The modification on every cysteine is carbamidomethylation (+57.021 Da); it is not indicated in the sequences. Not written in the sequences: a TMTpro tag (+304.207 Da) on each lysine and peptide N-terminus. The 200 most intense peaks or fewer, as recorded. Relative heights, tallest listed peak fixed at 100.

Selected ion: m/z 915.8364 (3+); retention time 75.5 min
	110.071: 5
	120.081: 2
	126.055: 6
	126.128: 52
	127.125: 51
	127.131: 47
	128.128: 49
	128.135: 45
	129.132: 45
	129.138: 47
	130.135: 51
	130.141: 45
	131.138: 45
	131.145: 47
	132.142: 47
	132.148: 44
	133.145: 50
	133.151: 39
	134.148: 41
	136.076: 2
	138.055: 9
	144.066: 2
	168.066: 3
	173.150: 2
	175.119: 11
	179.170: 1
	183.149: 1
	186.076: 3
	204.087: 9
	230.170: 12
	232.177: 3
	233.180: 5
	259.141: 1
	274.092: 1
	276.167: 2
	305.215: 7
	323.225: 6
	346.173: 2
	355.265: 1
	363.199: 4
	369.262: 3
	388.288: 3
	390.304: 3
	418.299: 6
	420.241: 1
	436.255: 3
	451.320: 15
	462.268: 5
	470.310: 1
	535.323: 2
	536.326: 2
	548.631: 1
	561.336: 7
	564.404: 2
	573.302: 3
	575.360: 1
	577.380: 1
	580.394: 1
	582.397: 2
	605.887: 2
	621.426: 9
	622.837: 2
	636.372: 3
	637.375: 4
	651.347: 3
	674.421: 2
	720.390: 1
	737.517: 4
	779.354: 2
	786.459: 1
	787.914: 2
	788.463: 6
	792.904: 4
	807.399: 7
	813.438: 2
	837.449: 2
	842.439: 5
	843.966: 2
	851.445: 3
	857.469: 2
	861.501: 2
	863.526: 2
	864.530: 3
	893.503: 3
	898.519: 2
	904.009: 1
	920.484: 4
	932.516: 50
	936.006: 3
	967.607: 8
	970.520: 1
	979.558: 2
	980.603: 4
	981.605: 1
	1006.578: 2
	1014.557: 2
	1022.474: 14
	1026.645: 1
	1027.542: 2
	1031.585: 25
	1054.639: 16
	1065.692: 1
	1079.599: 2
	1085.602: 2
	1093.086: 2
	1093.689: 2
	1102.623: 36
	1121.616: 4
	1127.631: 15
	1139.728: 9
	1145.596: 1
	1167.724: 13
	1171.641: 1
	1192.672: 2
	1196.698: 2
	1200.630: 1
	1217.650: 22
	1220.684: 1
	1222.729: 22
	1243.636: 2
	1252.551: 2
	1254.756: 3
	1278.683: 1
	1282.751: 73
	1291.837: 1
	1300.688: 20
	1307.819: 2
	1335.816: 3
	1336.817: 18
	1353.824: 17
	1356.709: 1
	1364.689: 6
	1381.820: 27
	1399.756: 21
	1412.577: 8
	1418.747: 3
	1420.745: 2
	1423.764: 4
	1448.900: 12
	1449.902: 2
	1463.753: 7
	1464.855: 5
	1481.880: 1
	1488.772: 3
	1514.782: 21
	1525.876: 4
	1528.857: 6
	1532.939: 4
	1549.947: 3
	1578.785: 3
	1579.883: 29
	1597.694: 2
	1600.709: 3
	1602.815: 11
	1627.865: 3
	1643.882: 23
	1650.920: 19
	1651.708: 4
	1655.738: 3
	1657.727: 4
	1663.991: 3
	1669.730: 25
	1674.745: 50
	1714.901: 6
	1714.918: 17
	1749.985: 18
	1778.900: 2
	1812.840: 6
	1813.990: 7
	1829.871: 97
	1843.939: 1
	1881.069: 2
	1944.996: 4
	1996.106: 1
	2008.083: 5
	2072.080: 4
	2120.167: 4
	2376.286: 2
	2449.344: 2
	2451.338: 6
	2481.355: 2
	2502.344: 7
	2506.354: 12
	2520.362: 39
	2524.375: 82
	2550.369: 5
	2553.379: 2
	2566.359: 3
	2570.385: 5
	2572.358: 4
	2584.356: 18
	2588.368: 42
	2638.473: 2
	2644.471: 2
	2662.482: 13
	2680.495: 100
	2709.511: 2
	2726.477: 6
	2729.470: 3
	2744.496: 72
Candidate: KTESIDVM(+15.99)DAVGSNIVVSTR (high)
Elemental formula: C104[13C]14H203N27[15N]4O40S; Calculated monoisotopic mass: 2744.4875 Da; Intensity explained: 58%; Bonds covered: 18 of 19; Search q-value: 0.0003; Protein match: NADH-ubiquinone oxidoreductase 75 kDa subunit, mitochondrial (Ndufs1, Q66HF1); Neutral mass: 2744.487 Da; Residues the ladder does not order: T2-E3
Identified fragments: reporter at 126.128; reporter at 127.125; reporter at 127.131; reporter at 128.128; reporter at 128.135; reporter at 129.132; reporter at 129.138; reporter at 130.135; reporter at 130.141; reporter at 131.138; reporter at 131.145; reporter at 132.142; reporter at 132.148; reporter at 133.145; reporter at 133.151; reporter at 134.148; y1 at 175.119; y2-NH3 at 259.141; y2 at 276.167; cleaved tag at 305.215; y3-NH3 at 346.173; y3 at 363.199; b1++ at 369.262; y4 at 462.268; y5 at 561.336; b5-H2O++ at 575.360; y6 at 674.421; b1 at 737.517; y7 at 788.463; b9-H2O++ at 813.438; y9 at 932.516; b12++ at 936.006; b3 at 967.607; b13-H2O++ at 970.520; y10-NH3 at 1014.557; a4 at 1026.645; b14-H2O++ at 1027.542; y10 at 1031.585; b4 at 1054.639; y11-NH3 at 1085.602; b15++ at 1093.086; y11 at 1102.623; a5 at 1139.728; b5 at 1167.724; y12-NH3 at 1200.630; y12 at 1217.650; a6 at 1254.756; b6 at 1282.751; y13-CH4SO at 1300.688; a7 at 1353.824; y13 at 1364.689; b7 at 1381.820; y14-CH4SO at 1399.756; y14 at 1463.753; b8-CH4SO at 1464.855; y15-CH4SO at 1514.782; b8 at 1528.857; y15 at 1578.785; b9-CH4SO at 1579.883; y16-CH4SO at 1627.865; b9 at 1643.882; b10-CH4SO at 1650.920; y17-CH4SO at 1714.901; b10 at 1714.918; b11-CH4SO at 1749.985; y17 at 1778.900; b11 at 1813.990; y18-CH4SO at 1843.939; y19-CH4SO at 1944.996; b14-CH4SO at 2008.083; b14 at 2072.080; b19-H2O at 2553.379
Probably co-isolated: KGGEIEILTNTDNQGIK, 3+, precursor 914.87. Ions: y1 at 451.320; y2 at 564.404; y3 at 621.426; y5 at 863.526; b4 at 980.603; y7 at 1079.599; b5 at 1093.689; b6 at 1222.729; b7 at 1335.816; b8 at 1448.900; b9 at 1549.947; b10 at 1663.991

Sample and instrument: The material is from Rattus norvegicus. Sample details: material: hippocampus; time: young adult (8 weeks old at start); tmt mix: ethanol gavage and water gavage rats; fraction: 4. Digestion of the proteins employed trypsin. Measured on Q Exactive HF.